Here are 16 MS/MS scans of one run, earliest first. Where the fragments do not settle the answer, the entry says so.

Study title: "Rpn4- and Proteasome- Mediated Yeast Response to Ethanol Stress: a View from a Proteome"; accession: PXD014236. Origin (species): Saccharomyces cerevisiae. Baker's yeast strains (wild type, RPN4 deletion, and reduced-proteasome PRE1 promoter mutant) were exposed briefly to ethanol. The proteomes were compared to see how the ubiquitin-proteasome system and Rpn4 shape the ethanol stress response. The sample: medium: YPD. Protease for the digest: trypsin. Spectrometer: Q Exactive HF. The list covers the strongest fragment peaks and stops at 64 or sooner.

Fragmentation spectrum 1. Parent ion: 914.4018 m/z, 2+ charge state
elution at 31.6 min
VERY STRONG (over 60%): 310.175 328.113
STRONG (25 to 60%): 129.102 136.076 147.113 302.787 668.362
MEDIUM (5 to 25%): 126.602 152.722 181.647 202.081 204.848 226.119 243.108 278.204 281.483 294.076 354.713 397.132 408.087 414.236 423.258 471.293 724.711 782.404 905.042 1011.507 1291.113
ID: PDDNSNSSTQNSSALYK
Est. probability: 0.90
Formula: C73H114N22O33
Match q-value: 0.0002
Termini: one end was not made by the enzyme
Assignments:
y1	147.113
y2	310.175
y3	423.258
y6	668.362
y7	782.404
y9	1011.507
b3	328.113
y1-H2O	129.102
internal NS	202.081
internal QN	243.108
imm(Y)	136.076

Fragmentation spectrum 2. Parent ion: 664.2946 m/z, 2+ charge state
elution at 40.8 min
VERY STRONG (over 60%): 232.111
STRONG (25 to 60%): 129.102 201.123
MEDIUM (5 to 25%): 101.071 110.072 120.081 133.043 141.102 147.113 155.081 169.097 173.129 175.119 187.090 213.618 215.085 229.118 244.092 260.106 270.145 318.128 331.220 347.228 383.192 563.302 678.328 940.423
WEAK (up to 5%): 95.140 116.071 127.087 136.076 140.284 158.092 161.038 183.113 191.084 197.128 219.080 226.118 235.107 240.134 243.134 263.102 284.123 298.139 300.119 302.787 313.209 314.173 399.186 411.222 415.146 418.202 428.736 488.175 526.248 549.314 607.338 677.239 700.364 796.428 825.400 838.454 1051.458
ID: C(cam)VQDFDSETVK
Est. probability: 0.99
Formula: C55H86N14O22S
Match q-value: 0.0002
Termini: one end was not made by the enzyme
Assignments:
y1	147.113
y3	347.228
y5	563.302
y6	678.328
y7	825.400
y8	940.423
b2	260.106
y1-H2O	129.102
y9-NH3	1051.458
a1	133.043
a2	232.111
internal SET-H2O	300.119
internal SET	318.128
imm(Q)	101.071
imm(F)	120.081

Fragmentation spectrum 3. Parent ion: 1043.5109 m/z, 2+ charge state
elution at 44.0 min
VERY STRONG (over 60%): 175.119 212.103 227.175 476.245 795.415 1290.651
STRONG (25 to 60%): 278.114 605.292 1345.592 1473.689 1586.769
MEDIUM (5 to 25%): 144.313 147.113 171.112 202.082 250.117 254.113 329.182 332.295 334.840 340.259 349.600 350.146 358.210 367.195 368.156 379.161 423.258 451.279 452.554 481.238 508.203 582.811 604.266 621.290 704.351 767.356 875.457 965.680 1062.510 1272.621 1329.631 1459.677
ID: NPSSIIGSGPNGEITENDRK selected as M+1
Est. probability: 0.90
Formula: C85H141N27O34
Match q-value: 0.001
Assignments:
y1	147.113
y7	875.457
y11	1272.621
y12	1329.631
y14	1473.689
y15	1586.769
b2	212.103
b4-H2O	368.156
b5-H2O	481.238
internal GSG	202.082

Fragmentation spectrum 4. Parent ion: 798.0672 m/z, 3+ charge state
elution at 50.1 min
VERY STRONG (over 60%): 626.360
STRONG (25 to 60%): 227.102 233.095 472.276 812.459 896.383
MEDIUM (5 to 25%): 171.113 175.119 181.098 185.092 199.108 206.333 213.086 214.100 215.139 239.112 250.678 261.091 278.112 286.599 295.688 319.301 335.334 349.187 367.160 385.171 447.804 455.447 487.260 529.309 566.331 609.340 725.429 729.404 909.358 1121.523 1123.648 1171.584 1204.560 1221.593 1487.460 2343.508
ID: TNVTHNNDPSTSPTISVPPGVTR selected as M+1
Est. probability: 0.90
Formula: C100H163N31O37
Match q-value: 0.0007
Assignments:
y1	175.119
y5	529.309
y6	626.360
y7	725.429
y8	812.459
y11	1123.648
b8	896.383
y6-NH3	609.340

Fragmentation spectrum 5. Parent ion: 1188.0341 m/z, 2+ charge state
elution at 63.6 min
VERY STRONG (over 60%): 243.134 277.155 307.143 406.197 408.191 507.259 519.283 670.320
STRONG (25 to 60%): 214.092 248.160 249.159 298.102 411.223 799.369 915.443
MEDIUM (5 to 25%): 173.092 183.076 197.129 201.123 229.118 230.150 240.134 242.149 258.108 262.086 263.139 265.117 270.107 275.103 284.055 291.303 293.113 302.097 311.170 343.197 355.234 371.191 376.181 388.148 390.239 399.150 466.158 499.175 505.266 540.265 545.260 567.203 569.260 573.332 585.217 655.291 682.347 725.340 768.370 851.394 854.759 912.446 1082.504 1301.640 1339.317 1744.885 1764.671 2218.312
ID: EADEGTNDIEKEQFLDEYTK selected as M+1
Est. probability: 0.90
Formula: C101H152N24O42
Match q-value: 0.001
Assignments:
y2	248.160
y3	411.223
y4	540.265
y5	655.291
y6	768.370
y7	915.443
y2-H2O	230.150
b2-H2O	183.076
b3-H2O	298.102
b6-H2O	585.217
a2	173.092

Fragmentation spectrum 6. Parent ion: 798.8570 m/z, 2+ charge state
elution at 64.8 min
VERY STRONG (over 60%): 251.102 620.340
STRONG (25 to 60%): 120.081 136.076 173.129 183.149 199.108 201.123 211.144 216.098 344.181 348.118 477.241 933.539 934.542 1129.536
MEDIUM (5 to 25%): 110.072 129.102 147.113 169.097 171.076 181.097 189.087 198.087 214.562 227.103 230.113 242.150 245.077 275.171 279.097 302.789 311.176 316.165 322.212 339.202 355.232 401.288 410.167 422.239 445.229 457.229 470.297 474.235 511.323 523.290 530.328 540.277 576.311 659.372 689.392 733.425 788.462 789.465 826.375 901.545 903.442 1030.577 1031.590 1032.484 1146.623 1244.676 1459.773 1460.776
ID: DYSTPEDEEELIR selected as M+1
Est. probability: 0.99
Formula: C67H102N16O29
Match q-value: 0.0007
Assignments:
y3	401.288
y4	530.328
y5	659.372
y7	903.442
y8	1032.484
y9	1129.536
b2	279.097
b3-H2O	348.118
a2	251.102
imm(Y)	136.076

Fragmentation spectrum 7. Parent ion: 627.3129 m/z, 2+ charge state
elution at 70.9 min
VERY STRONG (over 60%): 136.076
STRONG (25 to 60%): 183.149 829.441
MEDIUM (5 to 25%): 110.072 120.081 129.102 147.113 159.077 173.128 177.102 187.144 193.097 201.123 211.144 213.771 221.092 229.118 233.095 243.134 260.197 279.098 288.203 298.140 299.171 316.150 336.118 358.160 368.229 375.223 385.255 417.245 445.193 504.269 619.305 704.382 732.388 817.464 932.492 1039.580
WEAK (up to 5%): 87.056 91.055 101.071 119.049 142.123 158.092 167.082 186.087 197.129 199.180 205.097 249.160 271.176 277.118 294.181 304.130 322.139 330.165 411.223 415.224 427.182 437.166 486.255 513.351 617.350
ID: TGYDLSIEDLK
Est. probability: 0.99
Formula: C55H88N12O21
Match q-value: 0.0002
Termini: one end was not made by the enzyme
Assignments:
y1	147.113
y2	260.197
y3	375.223
y4	504.269
y5	617.350
y6	704.382
y7	817.464
y8	932.492
b2	159.077
b3	322.139
b4	437.166
y1-H2O	129.102
y4-H2O	486.255
b3-H2O	304.130
internal DLS-H2O	298.140
internal DLS	316.150
internal SIE	330.165
internal GYD	336.118
internal IED	358.160
internal SIED	445.193
imm(Y)	136.076

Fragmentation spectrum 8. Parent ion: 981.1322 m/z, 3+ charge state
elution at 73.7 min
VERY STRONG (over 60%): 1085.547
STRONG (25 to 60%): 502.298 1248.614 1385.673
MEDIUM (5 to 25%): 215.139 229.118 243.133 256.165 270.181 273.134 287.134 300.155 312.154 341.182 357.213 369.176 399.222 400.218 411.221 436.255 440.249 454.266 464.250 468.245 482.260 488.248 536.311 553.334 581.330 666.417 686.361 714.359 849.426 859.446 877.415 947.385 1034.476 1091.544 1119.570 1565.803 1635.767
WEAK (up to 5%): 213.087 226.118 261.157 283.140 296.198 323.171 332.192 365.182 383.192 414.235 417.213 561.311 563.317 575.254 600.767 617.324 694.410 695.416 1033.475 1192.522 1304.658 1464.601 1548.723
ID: AVVEAIYEPPQHDEQDGLTMDVEQVK selected as M+1
Est. probability: 0.60
Assignments:
y10	1119.570
y18²⁺	1033.475
b3	270.181
b4	399.222
y3-NH3	357.213

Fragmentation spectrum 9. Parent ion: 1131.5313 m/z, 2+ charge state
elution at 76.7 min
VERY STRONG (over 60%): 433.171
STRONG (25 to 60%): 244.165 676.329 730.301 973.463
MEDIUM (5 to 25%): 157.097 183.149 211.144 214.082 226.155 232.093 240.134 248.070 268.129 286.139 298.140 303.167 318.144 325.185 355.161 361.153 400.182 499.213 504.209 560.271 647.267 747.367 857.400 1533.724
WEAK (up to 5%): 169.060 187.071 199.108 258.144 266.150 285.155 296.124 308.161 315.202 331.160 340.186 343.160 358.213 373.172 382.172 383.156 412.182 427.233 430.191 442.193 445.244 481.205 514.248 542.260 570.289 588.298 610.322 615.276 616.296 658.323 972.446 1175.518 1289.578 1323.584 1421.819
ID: SSGVEGVNPIFSDPEAPGYDPK
Est. probability: 0.90
Formula: C100H148N24O36
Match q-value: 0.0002
Termini: one end was not made by the enzyme
Assignments:
y2	244.165
y6	676.329
y7	747.367
y9	973.463
y11	1175.518
b3	232.093
b4	331.160
b7	616.296
y2-H2O	226.155
y6-H2O	658.323
b3-H2O	214.082
b5-H2O	442.193
b6-H2O	499.213
a4	303.167
a7	588.298
internal GVE-H2O	268.129
internal GVE	286.139
internal PEA	298.140
internal PGY	318.144
internal NPI	325.185
internal GVEG	343.160
internal EAPG	355.161
internal PIF	358.213
internal SGVE	373.172
internal EGVN	400.182
internal PGYD	433.171
internal PIFS	445.244
internal PIFSD	560.271
internal PEAPGY	615.276

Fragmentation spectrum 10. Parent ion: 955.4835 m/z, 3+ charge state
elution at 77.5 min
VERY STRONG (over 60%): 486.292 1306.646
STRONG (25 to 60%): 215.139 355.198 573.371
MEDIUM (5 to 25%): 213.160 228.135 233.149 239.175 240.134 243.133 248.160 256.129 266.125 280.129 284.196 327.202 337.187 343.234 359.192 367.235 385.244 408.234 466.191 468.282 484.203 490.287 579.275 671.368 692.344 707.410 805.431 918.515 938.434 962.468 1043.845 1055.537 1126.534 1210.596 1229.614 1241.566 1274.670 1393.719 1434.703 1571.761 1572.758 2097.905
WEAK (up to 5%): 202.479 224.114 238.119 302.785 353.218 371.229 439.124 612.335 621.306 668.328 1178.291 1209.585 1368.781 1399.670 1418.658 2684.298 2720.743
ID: LANHGQAILC(cam)TIHQPSAILMQEFDR selected as M+1
Est. probability: 0.90
Formula: C124H199N37O37S2
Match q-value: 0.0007
Assignments:
y7	938.434
y10	1209.585
y11	1306.646
y12	1434.703
y13	1571.761
b6	621.306
b7	692.344
b8	805.431
b9	918.515
b12-H2O	1274.670
internal PSA-H2O	238.119
internal PSA	256.129
internal SAIL	385.244
y10 iso1	1210.596
y13 iso1	1572.758

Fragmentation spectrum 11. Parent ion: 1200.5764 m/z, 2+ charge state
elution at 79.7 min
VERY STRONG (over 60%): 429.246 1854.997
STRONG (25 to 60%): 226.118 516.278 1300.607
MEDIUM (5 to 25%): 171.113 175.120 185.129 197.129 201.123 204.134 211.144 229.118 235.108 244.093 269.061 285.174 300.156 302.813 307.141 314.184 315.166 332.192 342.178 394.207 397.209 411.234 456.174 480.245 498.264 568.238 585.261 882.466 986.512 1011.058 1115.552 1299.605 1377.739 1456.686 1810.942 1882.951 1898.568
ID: AIDGNNIN(deam)EETIELDELSPQGK
Est. probability: 0.65
Other candidates: AIDGNNINEETIELDELSPQGK selected as M+1 (0.25)
Assignments (first sequence):
y2	204.134
y3	332.192
y4	429.246
y5	516.278
y9	986.512
y10	1115.552
b2	185.129
b3	300.156
b6	585.261
y3-H2O	314.184
y3-NH3	315.166
y4-H2O	411.234
y5-H2O	498.264
b6-NH3	568.238
internal NNI	342.178

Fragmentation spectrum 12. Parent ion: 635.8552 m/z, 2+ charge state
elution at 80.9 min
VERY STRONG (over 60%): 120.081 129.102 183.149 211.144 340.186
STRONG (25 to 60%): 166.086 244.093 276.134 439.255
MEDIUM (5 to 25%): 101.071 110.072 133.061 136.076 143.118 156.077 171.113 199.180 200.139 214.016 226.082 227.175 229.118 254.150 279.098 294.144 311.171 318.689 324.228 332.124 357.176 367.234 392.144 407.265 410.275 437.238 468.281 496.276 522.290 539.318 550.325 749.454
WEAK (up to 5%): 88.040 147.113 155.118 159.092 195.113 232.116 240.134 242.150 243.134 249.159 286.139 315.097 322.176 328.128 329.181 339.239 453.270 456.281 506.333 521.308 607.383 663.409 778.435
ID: AKPLEPILDQF
Est. probability: 0.99
Formula: C60H95N13O17
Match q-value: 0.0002
Termini: one end was not made by the enzyme
Assignments:
y1	166.086
y2	294.144
b2	200.139
b4	410.275
b5	539.318
b6²⁺	318.689
b7	749.454
y2-H2O	276.134
y3-NH3	392.144
b5-H2O	521.308
b5-NH3	522.290
internal PLE-H2O	322.176
internal PIL	324.228
internal KPL	339.239
internal PLE	340.186
internal LDQ	357.176
internal PLEP	437.238
internal PILD	439.255
internal LEPI	453.270
internal KPLE	468.281
internal PLEPI	550.325
internal PLEPIL	663.409
imm(D)	88.040
imm(Q)	101.071
imm(F)	120.081

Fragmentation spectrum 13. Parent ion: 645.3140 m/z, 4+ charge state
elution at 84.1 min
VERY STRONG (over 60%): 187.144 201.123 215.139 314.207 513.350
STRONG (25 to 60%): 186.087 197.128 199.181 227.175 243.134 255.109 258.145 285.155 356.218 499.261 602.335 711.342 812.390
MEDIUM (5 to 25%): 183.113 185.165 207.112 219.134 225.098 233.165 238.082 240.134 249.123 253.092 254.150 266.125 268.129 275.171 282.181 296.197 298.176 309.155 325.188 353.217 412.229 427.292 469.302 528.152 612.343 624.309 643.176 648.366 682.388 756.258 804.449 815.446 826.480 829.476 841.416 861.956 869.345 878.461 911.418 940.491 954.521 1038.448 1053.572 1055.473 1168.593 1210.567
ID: GQSVLNGLLDDC(cam)HDLVNDLSHQK selected as M+1
Est. probability: 0.85
Formula: C107H173N33O39S
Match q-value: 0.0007
Assignments:
y2	275.171
y3	412.229
y4	499.261
y5	612.343
y7	841.416
y8	940.491
y9	1053.572
y10	1168.593
b2	186.087
y2-NH3	258.145
b3-H2O	255.109

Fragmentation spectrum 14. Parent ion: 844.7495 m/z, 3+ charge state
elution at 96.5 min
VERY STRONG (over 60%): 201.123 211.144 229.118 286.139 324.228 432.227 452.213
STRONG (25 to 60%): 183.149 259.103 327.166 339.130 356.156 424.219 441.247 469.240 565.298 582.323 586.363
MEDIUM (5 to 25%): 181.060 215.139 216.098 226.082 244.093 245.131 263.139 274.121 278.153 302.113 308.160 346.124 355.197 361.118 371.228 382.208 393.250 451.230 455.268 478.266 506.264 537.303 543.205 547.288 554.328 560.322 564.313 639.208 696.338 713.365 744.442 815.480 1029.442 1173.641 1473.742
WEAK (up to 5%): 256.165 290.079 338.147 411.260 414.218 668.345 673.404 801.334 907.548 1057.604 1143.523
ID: DLGITEDSQVDWDELAALKPGMK selected as M+1
Est. probability: 0.90
Formula: C110H175N27O39S
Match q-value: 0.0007
Assignments:
y2	278.153
y4	432.227
y5	560.322
y6	673.404
y7	744.442
y8	815.480
y10	1057.604
y13	1473.742
b2	229.118
b3	286.139
y4-H2O	414.218
a2	201.123
internal LAA	256.165
internal TED	346.124

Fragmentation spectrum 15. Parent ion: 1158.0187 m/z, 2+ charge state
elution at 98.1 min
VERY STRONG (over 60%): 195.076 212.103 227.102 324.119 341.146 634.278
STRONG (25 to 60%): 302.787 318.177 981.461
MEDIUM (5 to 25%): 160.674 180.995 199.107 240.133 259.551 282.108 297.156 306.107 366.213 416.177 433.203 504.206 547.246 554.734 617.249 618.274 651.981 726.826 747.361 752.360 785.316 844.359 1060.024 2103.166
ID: NPEYLDENNLMSFLSNDNGK selected as M+1
Est. probability: 0.90
Formula: C98H148N26O37S
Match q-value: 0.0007
Assignments:
y3	318.177
y4	433.203
y5	547.246
y6	634.278
y7	747.361
y9	981.461
b2	212.103
b3	341.146
b4	504.206
y4-NH3	416.177
y6-NH3	617.249
b2-NH3	195.076
b3-NH3	324.119
internal PE-CO	199.107
internal PE	227.102
internal PEYLD	618.274

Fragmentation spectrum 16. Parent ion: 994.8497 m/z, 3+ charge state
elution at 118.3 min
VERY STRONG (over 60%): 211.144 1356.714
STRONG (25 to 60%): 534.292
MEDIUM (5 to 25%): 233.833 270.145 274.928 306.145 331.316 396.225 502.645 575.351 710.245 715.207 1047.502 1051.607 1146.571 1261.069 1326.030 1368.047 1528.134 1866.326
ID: NAQNTINELLNMGVIPIVNENDTLSVR selected as M+1
Est. probability: 0.60
Assignments:
y5	575.351
y9	1047.502
y10	1146.571
y12	1356.714